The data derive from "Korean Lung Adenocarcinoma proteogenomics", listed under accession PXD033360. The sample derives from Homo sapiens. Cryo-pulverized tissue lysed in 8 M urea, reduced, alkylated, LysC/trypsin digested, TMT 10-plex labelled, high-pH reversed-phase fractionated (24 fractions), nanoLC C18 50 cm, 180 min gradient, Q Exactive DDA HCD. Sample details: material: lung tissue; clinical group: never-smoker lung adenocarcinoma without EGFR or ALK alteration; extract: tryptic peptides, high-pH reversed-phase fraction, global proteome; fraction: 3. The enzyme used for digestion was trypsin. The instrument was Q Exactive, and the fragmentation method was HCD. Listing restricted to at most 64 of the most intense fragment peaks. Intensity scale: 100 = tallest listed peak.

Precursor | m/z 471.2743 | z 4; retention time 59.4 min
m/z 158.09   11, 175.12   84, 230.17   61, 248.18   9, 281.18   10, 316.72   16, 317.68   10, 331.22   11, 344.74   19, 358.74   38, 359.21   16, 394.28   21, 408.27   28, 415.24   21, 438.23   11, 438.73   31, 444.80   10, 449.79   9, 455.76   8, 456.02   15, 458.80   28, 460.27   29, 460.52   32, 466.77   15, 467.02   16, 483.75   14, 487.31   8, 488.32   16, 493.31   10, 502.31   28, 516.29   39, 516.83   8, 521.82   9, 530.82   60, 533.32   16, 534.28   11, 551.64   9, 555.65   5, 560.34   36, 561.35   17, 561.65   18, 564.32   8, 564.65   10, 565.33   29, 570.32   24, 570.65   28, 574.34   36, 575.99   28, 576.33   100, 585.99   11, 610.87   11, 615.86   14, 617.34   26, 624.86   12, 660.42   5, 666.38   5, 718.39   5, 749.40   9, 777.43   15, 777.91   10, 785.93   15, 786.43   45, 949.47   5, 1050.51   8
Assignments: 158.09 -> y1-NH3, 175.12 -> y1, 230.17 -> intact tag, 317.68 -> y5^2, 331.22 -> y2, 358.74 -> b2^2, 359.21 -> b1, 408.27 -> b3^2, 415.24 -> y3-NH3, 449.79 -> b4-H2O^2, 458.80 -> b4^2, 466.77 -> precursor-H2O^4, 467.02 -> precursor-NH3^4, 483.75 -> y9^2, 493.31 -> b5-H2O^2, 502.31 -> b5^2, 516.29 -> y4-NH3, 521.82 -> b6-H2O^2, 530.82 -> b6^2, 533.32 -> y4, 534.28 -> y10^2, 565.33 -> b7-H2O^2, 574.34 -> b7^2, 615.86 -> b8-H2O^2, 617.34 -> y5-NH3, 624.86 -> b8^2, 666.38 -> b9-H2O^2, 718.39 -> y6-NH3, 949.47 -> y9-NH3, 1050.51 -> y10-NH3
Suggested sequence: (tmt)-EK(tmt)VTSGSTTTTRR (high)
Modified residues: a TMT 6/10/11-plex tag on the N-terminus and a TMT 6/10/11-plex tag on K2
Bond coverage: 11 of 12
Protein match: Fibrinogen alpha chain (FGA, P02671)
Precursor neutral mass: 1881.068 Da
Order not fixed by the main ion series: none